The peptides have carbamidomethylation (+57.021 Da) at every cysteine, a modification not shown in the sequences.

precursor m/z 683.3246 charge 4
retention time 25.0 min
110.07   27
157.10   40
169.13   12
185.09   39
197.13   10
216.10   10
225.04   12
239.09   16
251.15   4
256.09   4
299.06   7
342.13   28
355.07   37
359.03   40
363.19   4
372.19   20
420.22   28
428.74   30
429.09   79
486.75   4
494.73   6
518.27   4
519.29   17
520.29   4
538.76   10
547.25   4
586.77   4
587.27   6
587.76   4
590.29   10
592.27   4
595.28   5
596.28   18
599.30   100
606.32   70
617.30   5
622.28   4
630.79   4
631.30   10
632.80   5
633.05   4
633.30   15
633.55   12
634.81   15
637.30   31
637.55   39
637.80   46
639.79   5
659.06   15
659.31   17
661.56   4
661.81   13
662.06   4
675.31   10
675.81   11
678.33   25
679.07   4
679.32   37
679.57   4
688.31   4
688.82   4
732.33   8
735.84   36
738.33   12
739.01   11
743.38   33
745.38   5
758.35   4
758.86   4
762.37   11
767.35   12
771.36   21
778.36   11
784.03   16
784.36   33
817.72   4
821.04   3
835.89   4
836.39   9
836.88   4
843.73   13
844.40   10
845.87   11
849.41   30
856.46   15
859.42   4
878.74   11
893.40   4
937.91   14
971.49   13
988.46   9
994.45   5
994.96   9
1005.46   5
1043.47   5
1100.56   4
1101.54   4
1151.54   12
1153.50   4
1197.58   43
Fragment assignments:
mz,ion
420.22,y4
519.29,y5 +V
606.32,y6 +S
743.38,y7 +H
372.19,y7++
856.46,y8 +L
428.74,y8++
971.49,y9 +D
1197.58,y11 +PE
599.30,y11++
634.81,y12++ +A
678.33,y13++ +S
735.84,y14++ +D
771.36,y15++ +A
835.89,y16++ +E
738.33,y21+++
784.03,y22+++ +H
849.41,y24+++ +PV
637.30,y24++++
659.06,y25++++ +S
185.09,b2 +PS
518.27,b5 +PVH
595.28,b11++
688.31,b13++ +AD
767.35,b15++ +SA
587.27,b17+++ +PE
937.91,b18++ +D
994.45,b19++ +L
363.19,y7-H2O++
590.29,y11-H2O++
586.77,b11-NH3++
758.35,b15-H2O++
157.10,a2
679.07,precursor-NH3++++
169.13,int. PV-CO
197.13,int. PV
251.15,int. LH
342.13,int. PED
592.27,int. PEDLH
110.07,immonium H
637.55,y24++++ iso1
637.80,y24++++ iso2
659.31,y25++++ iso1
784.36,y22+++ iso1
994.96,b19++ iso1
Likeliest peptide: PSPVHKDGQNEADSAPEDLHSVGTSR
ID confidence: very high
Alternatives: none close
Molecular formula: C112H176N36O44
Theoretical neutral mass: 2729.2641 Da
Precursor error: +1.9 ppm
Source protein: Protein FAM13C (FAM13C, Q8NE31)
Residues the ladder does not order: P3-V4, K6-N10, P16-E17, G23-R26

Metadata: Sampled organism(s): Homo sapiens. Frag. method: HCD.